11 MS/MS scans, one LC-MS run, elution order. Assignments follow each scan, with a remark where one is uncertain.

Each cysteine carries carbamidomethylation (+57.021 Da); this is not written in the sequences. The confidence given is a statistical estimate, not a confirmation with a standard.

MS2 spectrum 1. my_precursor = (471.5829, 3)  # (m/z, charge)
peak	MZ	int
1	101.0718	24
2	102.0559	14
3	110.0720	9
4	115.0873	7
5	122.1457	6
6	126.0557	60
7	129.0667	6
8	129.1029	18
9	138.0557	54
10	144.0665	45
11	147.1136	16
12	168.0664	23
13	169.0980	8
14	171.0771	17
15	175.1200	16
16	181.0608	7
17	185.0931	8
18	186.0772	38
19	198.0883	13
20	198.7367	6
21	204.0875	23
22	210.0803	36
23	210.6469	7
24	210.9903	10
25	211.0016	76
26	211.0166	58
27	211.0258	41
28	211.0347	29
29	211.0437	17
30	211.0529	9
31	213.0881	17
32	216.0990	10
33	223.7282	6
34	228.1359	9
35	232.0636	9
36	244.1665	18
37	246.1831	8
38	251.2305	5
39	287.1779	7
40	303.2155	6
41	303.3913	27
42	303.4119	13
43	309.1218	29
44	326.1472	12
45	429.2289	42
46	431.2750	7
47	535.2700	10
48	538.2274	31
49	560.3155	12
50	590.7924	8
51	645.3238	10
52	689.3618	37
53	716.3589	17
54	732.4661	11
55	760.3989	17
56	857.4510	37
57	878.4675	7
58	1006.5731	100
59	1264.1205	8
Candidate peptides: no peptide assigned

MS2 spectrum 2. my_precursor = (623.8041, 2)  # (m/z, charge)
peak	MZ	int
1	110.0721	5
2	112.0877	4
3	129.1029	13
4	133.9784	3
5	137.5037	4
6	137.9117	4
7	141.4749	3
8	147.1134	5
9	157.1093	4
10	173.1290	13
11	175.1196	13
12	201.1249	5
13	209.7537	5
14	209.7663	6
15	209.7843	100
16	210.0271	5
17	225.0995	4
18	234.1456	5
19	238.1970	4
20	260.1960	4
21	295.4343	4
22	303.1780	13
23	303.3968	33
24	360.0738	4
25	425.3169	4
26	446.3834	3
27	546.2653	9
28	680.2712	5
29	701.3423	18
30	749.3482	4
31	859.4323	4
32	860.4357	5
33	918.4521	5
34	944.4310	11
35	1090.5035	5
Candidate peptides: {"RMNLADNEQR": "likely, 80%"}
Explained peaks: {"Imm-R-NH3": 112.0877, "y1-H2O": 157.1093, "y1": 175.1196, "y2": 303.1780, "y4": 546.2653, "b6": 701.3423, "b8": 944.4310, "y9": 1090.5035}

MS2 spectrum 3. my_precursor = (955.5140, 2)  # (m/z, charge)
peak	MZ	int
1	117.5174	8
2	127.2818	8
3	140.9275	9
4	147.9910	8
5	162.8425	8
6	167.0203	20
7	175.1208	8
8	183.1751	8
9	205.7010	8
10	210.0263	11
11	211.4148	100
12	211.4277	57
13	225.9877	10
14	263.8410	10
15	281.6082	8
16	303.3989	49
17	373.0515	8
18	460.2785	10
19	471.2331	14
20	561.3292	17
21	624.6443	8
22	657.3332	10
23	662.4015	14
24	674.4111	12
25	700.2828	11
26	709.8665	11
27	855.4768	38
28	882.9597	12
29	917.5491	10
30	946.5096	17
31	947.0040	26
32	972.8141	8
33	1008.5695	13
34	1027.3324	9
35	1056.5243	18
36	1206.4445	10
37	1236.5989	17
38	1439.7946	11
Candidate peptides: {"QRADSVAQHKDITALEK": "very likely, 90%"}
Molecular formula: C80H136N26O28; Share of listed intensity explained: 21%; Stretches of unproven order: Q1-D4, S5-V6, A7-D11, A14-K17
Explained peaks: {"y4": 460.2785, "b4": 471.2331, "y5": 561.3292, "b6": 657.3332, "y6": 674.4111, "y16-NH3 2+": 882.9597, "precursor-H2O 2+": 946.5096, "precursor-NH3 2+": 947.0040, "y13": 1439.7946}

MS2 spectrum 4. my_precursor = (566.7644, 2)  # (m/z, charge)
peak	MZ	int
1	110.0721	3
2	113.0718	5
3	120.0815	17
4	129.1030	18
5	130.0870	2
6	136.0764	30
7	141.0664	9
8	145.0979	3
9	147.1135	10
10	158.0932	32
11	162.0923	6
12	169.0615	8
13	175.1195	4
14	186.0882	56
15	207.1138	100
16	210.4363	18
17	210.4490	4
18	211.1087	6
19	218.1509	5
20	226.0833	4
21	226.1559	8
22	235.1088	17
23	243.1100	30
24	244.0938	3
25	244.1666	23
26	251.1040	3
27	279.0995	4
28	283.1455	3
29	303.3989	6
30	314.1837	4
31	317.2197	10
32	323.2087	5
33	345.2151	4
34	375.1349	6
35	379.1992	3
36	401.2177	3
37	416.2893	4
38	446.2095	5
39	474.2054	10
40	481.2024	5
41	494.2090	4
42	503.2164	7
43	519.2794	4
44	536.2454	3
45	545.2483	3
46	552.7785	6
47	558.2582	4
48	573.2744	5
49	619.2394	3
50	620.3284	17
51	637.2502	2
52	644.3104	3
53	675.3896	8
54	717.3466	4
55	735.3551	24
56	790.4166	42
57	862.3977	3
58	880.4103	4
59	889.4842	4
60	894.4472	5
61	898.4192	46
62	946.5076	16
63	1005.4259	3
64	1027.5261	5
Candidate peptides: unidentified
Several fragments fit a peptide of similar m/z: NAGVDGAMVVAK (2+), giving y1 147.1135, b2 186.0882, y2 218.1509, b3 243.1100, y3 317.2197, y4 416.2893, y7 675.3896, y8 790.4166, y9 889.4842, y10 946.5076

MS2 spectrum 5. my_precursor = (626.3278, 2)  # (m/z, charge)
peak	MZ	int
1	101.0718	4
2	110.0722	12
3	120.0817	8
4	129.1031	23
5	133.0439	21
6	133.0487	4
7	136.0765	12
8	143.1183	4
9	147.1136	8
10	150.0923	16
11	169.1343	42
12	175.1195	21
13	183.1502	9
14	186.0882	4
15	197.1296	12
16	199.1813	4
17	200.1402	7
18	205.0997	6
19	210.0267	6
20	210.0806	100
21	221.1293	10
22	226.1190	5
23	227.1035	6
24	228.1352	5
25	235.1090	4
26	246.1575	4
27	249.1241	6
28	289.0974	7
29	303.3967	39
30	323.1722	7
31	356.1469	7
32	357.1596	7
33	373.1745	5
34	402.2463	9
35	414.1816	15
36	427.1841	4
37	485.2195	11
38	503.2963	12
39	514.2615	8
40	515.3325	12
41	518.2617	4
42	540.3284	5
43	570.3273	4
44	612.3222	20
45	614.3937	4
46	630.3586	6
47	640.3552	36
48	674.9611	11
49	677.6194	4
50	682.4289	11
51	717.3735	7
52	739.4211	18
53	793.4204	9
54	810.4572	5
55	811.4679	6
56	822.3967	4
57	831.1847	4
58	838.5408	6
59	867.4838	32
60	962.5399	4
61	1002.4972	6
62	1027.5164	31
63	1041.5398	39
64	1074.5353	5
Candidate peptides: no confident match

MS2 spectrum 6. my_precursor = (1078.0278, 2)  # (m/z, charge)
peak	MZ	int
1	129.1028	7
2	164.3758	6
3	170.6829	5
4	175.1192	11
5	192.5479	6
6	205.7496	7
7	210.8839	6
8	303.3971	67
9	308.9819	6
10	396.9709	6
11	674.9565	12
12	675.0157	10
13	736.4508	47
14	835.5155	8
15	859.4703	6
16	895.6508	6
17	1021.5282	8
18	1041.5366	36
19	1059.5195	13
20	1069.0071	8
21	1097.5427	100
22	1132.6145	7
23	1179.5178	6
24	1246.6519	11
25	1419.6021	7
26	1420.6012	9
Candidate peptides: {"SYIGMGYHNCHVPHTIIR": "very likely, 90%"}
Molecular formula: C95H143N29O25S2; Share of listed intensity explained: 25%; Stretches of unproven order: S1-H8, C10-H11, P13-I17
Explained peaks: {"y1": 175.1192, "y6": 736.4508, "y7": 835.5155, "precursor-H2O 2+": 1069.0071, "y9": 1132.6145, "y10": 1246.6519, "b12": 1419.6021, "b12 isotope": 1420.6012}

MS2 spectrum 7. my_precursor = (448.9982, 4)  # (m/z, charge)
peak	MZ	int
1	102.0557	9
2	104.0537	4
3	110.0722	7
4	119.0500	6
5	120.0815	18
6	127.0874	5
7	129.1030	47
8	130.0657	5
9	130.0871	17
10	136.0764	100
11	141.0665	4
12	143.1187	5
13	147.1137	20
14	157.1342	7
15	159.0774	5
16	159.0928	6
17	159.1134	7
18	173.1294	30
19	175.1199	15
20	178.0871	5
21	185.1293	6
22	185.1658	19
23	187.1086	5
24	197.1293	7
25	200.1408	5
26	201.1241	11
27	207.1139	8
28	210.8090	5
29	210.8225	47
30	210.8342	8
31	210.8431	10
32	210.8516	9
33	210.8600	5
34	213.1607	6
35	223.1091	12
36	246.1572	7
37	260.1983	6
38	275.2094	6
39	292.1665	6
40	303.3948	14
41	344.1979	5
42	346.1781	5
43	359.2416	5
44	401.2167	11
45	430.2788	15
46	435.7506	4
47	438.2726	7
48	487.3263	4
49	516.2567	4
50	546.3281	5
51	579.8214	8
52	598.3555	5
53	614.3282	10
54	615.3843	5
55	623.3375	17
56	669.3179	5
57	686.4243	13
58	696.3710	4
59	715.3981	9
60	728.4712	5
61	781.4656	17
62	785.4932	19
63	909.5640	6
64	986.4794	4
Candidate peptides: {"YSLAYNTAKPFVYKK": "near certain, 98%"}
Molecular formula: C87H129N19O22; Share of listed intensity explained: 38%; Stretches of unproven order: Y1-L3, A4-Y5, N6-A8, P10-V12
Explained peaks: {"Imm-F": 120.0815, "y1-H2O": 129.1030, "y1-NH3": 130.0871, "Imm-Y": 136.0764, "y1": 147.1137, "a2": 223.1091, "y2": 275.2094, "int. PFV": 344.1979, "b3-H2O": 346.1781, "y3": 438.2726, "y10 2+": 598.3555, "y12 2+": 715.3981, "y6": 781.4656, "y7": 909.5640}

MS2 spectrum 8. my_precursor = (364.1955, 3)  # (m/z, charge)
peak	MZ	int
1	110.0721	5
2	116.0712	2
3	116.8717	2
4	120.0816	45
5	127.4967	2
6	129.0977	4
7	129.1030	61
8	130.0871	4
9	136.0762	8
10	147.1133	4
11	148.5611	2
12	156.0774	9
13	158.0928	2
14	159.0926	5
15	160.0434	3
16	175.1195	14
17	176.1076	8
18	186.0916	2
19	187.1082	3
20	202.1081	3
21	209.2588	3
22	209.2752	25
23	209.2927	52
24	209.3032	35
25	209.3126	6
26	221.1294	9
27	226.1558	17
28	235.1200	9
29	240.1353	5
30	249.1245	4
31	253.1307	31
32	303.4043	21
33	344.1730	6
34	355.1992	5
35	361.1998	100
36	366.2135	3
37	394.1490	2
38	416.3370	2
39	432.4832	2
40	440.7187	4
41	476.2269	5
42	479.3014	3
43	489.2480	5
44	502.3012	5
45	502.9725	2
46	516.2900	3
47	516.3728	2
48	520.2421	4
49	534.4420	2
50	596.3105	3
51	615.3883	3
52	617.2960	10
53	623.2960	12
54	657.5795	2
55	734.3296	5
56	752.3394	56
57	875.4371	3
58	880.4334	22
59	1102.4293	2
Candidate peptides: no peptide assigned

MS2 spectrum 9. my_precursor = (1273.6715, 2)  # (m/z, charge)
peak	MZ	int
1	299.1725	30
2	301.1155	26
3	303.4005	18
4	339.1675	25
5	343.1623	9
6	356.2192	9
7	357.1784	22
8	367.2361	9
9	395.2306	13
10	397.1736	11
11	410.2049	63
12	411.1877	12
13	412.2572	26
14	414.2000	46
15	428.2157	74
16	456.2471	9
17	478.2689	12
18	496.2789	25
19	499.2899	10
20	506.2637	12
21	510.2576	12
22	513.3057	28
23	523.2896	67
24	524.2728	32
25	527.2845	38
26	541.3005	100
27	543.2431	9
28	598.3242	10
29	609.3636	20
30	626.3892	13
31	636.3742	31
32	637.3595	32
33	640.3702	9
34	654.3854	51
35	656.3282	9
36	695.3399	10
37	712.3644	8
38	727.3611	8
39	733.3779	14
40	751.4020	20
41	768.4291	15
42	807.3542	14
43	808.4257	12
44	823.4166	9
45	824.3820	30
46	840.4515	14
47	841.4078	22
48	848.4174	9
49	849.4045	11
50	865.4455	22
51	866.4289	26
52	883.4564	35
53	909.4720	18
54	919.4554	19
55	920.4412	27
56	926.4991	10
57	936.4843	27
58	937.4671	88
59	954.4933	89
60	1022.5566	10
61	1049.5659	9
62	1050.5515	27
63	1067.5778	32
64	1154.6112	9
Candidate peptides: not identified

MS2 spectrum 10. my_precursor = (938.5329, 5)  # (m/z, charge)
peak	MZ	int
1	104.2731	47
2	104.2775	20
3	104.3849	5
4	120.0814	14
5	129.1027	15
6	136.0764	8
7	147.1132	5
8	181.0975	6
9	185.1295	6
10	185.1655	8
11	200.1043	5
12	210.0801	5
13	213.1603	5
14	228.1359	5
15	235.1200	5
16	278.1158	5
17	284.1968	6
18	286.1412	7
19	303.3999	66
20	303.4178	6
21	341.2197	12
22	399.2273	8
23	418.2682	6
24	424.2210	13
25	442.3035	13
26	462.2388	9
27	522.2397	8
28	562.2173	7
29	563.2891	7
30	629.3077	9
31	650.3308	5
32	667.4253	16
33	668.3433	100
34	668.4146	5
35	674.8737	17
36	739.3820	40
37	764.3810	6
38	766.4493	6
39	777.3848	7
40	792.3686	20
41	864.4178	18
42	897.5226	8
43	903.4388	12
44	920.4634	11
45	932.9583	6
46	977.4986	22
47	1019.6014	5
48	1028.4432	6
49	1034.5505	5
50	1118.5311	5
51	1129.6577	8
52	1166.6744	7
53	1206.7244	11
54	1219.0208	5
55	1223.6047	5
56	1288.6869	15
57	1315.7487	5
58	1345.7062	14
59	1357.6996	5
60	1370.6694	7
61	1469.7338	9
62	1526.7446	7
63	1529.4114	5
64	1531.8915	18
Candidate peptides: unidentified

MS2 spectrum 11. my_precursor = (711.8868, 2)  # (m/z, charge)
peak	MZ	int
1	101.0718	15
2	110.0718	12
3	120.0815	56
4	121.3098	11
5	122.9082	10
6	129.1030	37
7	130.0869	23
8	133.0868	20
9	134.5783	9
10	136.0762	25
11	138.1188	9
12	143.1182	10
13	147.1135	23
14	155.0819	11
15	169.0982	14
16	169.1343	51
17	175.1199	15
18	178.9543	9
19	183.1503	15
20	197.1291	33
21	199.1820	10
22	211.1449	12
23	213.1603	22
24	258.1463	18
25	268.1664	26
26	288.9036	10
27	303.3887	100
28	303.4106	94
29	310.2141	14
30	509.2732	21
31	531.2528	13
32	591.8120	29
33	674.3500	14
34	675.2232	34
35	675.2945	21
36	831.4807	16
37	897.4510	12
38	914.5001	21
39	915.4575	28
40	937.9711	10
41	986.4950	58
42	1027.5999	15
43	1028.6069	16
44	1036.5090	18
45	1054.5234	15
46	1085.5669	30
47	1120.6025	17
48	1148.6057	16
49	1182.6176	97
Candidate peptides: not identified

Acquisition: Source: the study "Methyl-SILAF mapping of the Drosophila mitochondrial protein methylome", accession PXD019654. In terms of species, the sample is from Drosophila melanogaster. The digesting enzyme was trypsin. Method used for fragmentation: HCD.